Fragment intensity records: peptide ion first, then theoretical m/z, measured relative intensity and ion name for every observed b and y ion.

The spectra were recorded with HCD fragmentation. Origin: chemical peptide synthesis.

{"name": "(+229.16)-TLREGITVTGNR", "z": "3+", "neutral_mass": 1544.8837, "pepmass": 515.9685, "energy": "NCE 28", "msms": [[175.12, 63, "y1"], [273.65, 1, "y5++"], [289.16, 3, "y2"], [300.71, 32, "b3++"], [331.22, 13, "b1"], [346.18, 23, "y3"], [365.23, 12, "b4++"], [393.74, 16, "b5++"], [444.30, 19, "b2"], [447.23, 79, "y4"], [450.28, 14, "b6++"], [500.80, 52, "b7++"], [546.30, 49, "y5"], [550.34, 36, "b8++"], [551.80, 5, "y10++"], [600.86, 33, "b9++"], [608.34, 13, "y11++"], [629.37, 44, "b10++"], [647.35, 100, "y6"], [686.39, 80, "b11++"], [760.43, 12, "y7"], [786.47, 2, "b5"], [817.45, 34, "y8"], [946.50, 25, "y9"], [1000.60, 7, "b7"], [1099.67, 4, "b8"], [1257.74, 2, "b10"]]}

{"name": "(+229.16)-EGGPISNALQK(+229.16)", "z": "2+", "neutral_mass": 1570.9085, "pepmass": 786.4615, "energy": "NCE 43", "msms": [[359.21, 82, "b1"], [376.28, 96, "y1"], [416.23, 46, "b2"], [445.27, 20, "y6++"], [473.26, 100, "b3"], [504.33, 55, "y2"], [570.31, 27, "b4"], [617.42, 40, "y3"], [683.39, 50, "b5"], [688.46, 23, "y4"], [770.42, 34, "b6"], [802.50, 17, "y5"], [884.47, 77, "b7"], [889.53, 32, "y6"], [955.50, 47, "b8"], [1068.59, 19, "b9"], [1099.67, 7, "y8"], [1196.65, 14, "b10"], [1213.71, 11, "y10"]]}

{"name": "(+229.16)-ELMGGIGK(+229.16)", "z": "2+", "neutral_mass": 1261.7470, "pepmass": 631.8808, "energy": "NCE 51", "msms": [[359.21, 100, "b1"], [376.28, 8, "y1"], [433.30, 19, "y2"], [472.30, 32, "b2"], [546.38, 2, "y3"], [603.34, 9, "b3"], [717.38, 12, "b5"], [791.46, 3, "y6"], [904.55, 1, "y7"]]}

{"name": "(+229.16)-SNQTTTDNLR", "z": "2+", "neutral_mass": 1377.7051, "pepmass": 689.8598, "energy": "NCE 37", "msms": [[175.12, 71, "y1"], [288.20, 10, "y2"], [317.20, 24, "b1"], [402.25, 100, "y3"], [431.25, 12, "b2"], [559.30, 22, "b3"], [660.35, 22, "b4"], [719.37, 10, "y6"], [761.40, 15, "b5"], [820.42, 15, "y7"], [862.45, 7, "b6"], [977.47, 68, "b7"], [1062.52, 20, "y9"], [1091.52, 24, "b8"]]}

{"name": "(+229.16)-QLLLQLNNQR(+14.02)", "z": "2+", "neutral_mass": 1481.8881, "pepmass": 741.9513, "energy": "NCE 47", "msms": [[189.13, 41, "y1"], [317.19, 12, "y2"], [358.23, 100, "b1"], [431.24, 4, "y3"], [471.31, 63, "b2"], [545.28, 3, "y4"], [584.40, 53, "b3"], [658.36, 3, "y5"], [697.48, 19, "b4"], [786.42, 2, "y6"], [825.54, 10, "b5"], [899.51, 2, "y7"], [1012.59, 1, "y8"], [1125.67, 1, "y9"]]}

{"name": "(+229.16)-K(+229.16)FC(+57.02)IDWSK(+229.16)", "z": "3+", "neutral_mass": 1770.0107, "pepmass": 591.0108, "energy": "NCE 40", "msms": [[294.22, 14, "b1++"], [367.75, 9, "b2++"], [376.28, 34, "y1"], [447.77, 40, "b3++"], [463.31, 42, "y2"], [504.31, 6, "b4++"], [561.82, 100, "b5++"], [587.43, 10, "b1"], [649.39, 59, "y3"], [654.86, 7, "b6++"], [698.38, 5, "b7++"], [764.41, 28, "y4"], [877.50, 9, "y5"], [894.53, 6, "b3"], [1007.61, 3, "b4"], [1037.53, 8, "y6"], [1122.64, 21, "b5"], [1184.60, 12, "y7"], [1308.72, 2, "b6"], [1395.75, 1, "b7"]]}

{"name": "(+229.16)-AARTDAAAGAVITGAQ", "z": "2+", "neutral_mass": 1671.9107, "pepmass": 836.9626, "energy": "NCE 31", "msms": [[147.08, 5, "y1"], [218.11, 2, "y2"], [275.14, 2, "y3"], [301.21, 1, "b1"], [376.18, 6, "y4"], [479.27, 3, "b8++"], [489.27, 3, "y5"], [507.78, 6, "b9++"], [543.30, 46, "b10++"], [592.83, 100, "b11++"], [649.37, 59, "b12++"], [699.90, 32, "b13++"], [728.41, 42, "b14++"], [744.42, 8, "b5"], [763.93, 36, "b15++"], [815.46, 3, "b6"], [886.49, 3, "b7"], [957.53, 3, "b8"], [1014.55, 2, "b9"], [1085.59, 11, "b10"], [1184.66, 19, "b11"], [1297.74, 10, "b12"], [1398.79, 2, "b13"], [1455.81, 1, "b14"]]}

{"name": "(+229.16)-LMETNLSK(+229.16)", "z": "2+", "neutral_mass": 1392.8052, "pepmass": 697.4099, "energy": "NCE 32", "msms": [[343.25, 100, "b1"], [376.28, 47, "y1"], [463.31, 61, "y2"], [474.29, 51, "b2"], [576.39, 28, "y3"], [603.34, 69, "b3"], [690.43, 34, "y4"], [704.39, 28, "b4"], [791.48, 69, "y5"], [818.43, 42, "b5"], [920.53, 44, "y6"], [931.51, 39, "b6"], [1018.54, 23, "b7"], [1051.57, 90, "y7"]]}

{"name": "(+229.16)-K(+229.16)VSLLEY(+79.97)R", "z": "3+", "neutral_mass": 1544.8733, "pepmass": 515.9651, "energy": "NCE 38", "msms": [[175.12, 32, "y1"], [294.22, 26, "b1++"], [343.75, 17, "b2++"], [387.27, 47, "b3++"], [418.15, 80, "y2"], [443.81, 57, "b4++"], [500.35, 54, "b5++"], [547.19, 10, "y3"], [564.87, 100, "b6++"], [587.43, 4, "b1"], [660.28, 22, "y4"], [686.39, 33, "b7++"], [773.36, 10, "y5"], [860.39, 22, "y6"], [959.46, 14, "y7"]]}

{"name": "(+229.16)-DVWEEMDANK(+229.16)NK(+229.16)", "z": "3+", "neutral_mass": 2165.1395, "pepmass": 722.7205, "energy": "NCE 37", "msms": [[345.20, 100, "b1"], [376.28, 33, "y1"], [424.29, 9, "y3++"], [444.27, 56, "b2"], [481.31, 12, "y4++"], [490.32, 28, "y2"], [516.83, 95, "y5++"], [574.35, 7, "y6++"], [630.34, 28, "b3"], [639.87, 14, "y7++"], [704.39, 12, "y8++"], [759.39, 37, "b4"], [768.91, 12, "y9++"], [838.92, 5, "b10++"], [847.58, 7, "y3"], [861.95, 21, "y10++"], [888.43, 30, "b5"], [895.94, 5, "b11++"], [911.48, 9, "y11++"], [1019.47, 9, "b6"], [1032.66, 7, "y5"], [1134.50, 40, "b7"], [1147.68, 7, "y6"], [1205.53, 5, "b8"], [1278.72, 5, "y7"], [1319.58, 2, "b9"], [1407.77, 2, "y8"], [1536.81, 2, "y9"]]}